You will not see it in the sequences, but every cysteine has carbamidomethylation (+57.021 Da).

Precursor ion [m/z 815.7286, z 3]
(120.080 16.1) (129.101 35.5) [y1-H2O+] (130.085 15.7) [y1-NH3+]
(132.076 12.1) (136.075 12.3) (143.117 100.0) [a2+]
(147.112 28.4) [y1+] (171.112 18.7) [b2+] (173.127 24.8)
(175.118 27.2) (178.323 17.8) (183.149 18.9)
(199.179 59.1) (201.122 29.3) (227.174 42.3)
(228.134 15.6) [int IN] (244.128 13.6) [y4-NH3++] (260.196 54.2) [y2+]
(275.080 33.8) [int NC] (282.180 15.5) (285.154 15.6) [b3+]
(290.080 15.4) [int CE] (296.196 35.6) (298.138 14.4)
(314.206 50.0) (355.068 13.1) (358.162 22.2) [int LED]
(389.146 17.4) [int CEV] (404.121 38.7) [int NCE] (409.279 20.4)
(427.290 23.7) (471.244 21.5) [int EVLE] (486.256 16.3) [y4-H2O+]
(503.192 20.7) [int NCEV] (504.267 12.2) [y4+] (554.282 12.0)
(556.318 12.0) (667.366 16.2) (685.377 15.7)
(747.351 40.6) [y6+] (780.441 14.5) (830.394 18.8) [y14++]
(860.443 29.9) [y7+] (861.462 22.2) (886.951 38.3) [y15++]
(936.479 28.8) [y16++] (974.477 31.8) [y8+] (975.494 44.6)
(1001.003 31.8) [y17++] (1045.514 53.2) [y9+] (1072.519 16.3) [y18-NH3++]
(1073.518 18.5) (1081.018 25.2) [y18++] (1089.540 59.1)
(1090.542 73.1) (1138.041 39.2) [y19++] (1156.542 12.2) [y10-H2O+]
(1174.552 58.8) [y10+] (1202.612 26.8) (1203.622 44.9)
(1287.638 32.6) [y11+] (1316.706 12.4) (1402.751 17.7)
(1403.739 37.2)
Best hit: GINCEVLEDKIEANLNEEDIK 99%
Modified residues: only the fixed ones
Formula: C102H169N27O40S
Calculated mass: 2444.1741 Da
Precursor error: -4.1 ppm
Intensity explained: 53%
Probably co-isolated: IISLLNDGDESVILK (2+, m/z 814.96): b2+ at 227.17; b3+ at 314.21; b4+ at 427.29; y9+ at 975.49; y10+ at 1089.54

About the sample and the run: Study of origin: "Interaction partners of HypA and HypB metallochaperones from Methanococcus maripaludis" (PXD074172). Sample from Methanococcus maripaludis. Recorded for this sample: material: Strep-Tactin affinity-purified protein complexes. Digest: trypsin. Measurements were performed with Orbitrap Fusion Lumos as the instrument.